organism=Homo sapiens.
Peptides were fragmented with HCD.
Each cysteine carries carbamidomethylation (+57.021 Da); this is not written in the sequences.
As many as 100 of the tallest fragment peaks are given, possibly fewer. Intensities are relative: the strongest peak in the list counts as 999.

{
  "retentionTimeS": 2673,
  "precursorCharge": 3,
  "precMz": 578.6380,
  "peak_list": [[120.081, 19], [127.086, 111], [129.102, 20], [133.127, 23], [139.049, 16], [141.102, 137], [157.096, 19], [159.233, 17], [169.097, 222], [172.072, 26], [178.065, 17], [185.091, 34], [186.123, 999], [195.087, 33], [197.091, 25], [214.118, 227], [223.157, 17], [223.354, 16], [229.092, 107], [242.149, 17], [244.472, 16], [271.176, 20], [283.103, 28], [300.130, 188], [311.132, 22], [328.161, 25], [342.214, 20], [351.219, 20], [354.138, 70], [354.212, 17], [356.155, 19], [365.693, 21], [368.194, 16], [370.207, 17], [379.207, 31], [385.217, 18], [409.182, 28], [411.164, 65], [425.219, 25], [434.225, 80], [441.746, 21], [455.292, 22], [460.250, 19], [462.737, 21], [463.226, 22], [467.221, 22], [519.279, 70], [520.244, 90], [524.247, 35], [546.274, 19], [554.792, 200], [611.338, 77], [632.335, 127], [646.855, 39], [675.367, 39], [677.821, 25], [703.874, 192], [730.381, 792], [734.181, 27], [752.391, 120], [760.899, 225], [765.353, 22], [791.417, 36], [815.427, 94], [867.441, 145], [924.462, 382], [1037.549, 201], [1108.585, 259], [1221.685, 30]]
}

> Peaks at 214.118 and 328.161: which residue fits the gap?
Taking the difference yields 114.043, in agreement with asparagine (N), residue mass 114.043.

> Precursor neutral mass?
By the relation M = (m/z − 1.00728) × 3, M is 1732.892 Da.

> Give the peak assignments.
y5 = 463.226, y6 +G = 520.244, y8 +PL = 730.381, y8++ = 365.693, y9 +H = 867.441, y9++ = 434.225, y10 +G = 924.462, y10++ = 462.737, y11 +L = 1037.549, y11++ = 519.279, y12 +A = 1108.585, y12++ = 554.792, y13++ +I = 611.338, y14++ +A = 646.855, y15++ +G = 675.367, y16++ +G = 703.874, y17++ +N = 760.899, b2 +NV = 214.118, b3 +N = 328.161, y9-H2O++ = 425.219, y17-NH3++ = 752.391, b2-NH3 = 197.091, b3-NH3 = 311.132, a2 = 186.123, internal-NG = 172.072, internal-GH = 195.087, internal-NGG = 229.092, internal-GAI = 242.149, internal-NGGA = 300.130, internal-ALGH = 379.207

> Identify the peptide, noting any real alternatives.
#1 NVNGGAIALGHPLGGSGSR: 99%

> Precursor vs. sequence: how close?
That is an error of -2.7 ppm, since the calculated m/z is 578.6396.